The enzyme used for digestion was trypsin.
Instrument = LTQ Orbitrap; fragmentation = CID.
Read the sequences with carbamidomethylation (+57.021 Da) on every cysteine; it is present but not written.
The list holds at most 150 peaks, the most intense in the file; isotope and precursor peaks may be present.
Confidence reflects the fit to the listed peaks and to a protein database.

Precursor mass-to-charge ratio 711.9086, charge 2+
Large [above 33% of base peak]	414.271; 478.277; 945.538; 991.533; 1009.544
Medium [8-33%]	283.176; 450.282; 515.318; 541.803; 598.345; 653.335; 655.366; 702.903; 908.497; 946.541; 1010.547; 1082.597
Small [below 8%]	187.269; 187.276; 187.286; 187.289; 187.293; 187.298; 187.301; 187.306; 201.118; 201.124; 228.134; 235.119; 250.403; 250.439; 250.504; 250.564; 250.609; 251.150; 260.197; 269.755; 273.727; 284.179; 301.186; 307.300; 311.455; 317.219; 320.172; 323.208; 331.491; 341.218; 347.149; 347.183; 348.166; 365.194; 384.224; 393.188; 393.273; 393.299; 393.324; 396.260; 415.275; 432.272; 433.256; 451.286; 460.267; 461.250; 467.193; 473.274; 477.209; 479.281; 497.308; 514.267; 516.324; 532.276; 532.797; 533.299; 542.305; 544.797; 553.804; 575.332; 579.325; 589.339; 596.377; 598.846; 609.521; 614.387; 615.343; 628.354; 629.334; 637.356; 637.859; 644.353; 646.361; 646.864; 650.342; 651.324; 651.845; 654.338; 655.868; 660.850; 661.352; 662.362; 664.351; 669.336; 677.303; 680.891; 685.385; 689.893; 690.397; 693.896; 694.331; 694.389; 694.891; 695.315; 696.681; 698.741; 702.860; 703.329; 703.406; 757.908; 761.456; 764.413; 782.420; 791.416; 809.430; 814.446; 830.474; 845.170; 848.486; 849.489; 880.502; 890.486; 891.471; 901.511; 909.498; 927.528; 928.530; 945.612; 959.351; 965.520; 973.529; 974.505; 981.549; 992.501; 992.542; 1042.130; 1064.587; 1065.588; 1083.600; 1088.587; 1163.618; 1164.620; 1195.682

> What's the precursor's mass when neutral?
The calculation (m/z − 1.00728) × 2 returns 1421.803 Da.

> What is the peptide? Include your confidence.
INLHPSFVTPGKL
Reliability: confident
Could also be: none in contention

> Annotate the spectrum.
201.12,int(VT)
228.13,b2
235.12,int(HP)
251.15,int(LH)
260.20,y2
283.18,int(PGK)
284.18,int(PGK) M+1
317.22,y3
323.21,b3-H2O
341.22,b3
365.19,int(NLH)
384.22,int(TPGK)
396.26,y4-H2O
414.27,y4
415.28,y4 M+1
450.28,a4
451.29,a4 M+1
460.27,b4-H2O
461.25,b4-NH3
473.27,y9++
478.28,b4
479.28,b4 M+1
497.31,y5-H2O
515.32,y5
516.32,y5 M+1
532.28,int(PSFVT)
532.80,y10-H2O++
533.30,y10-H2O++ M+1
541.80,y10++
542.31,y10++ M+1
544.80,b10-H2O++
553.80,b10++
575.33,b5
589.34,y11-H2O++
596.38,y6-H2O
598.35,y11++
598.85,y11++ M+1
614.39,y6
637.36,b12-H2O++
637.86,b12-H2O++ M+1
644.35,b6-H2O
646.36,b12++
646.86,b12++ M+1
655.37,y12++
655.87,y12++ M+1
702.90,parent-H2O++
703.41,parent-H2O++ M+1
761.46,y7
791.42,b7-H2O
809.43,b7
830.47,y8-H2O
848.49,y8
849.49,y8 M+1
880.50,a8
890.49,b8-H2O
891.47,b8-NH3
908.50,b8
909.50,b8 M+1
927.53,y9-H2O
928.53,y9-H2O M+1
945.54,y9
946.54,y9 M+1
981.55,a9
991.53,b9-H2O
992.54,b9-H2O M+1
1009.54,b9
1010.55,b9 M+1
1064.59,y10-H2O
1065.59,y10-H2O M+1
1082.60,y10
1083.60,y10 M+1
1088.59,b10-H2O
1163.62,b11
1164.62,b11 M+1
1195.68,y11

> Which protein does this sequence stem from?
Pro-epidermal growth factor (Egf, P01132), residues 289 to 301.

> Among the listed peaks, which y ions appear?
y2, y3, y4, y5, y6, y7, y8, y9, y10, y11 and y12.

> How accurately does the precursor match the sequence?
Theory gives m/z 711.9088; the error is then -0.3 ppm.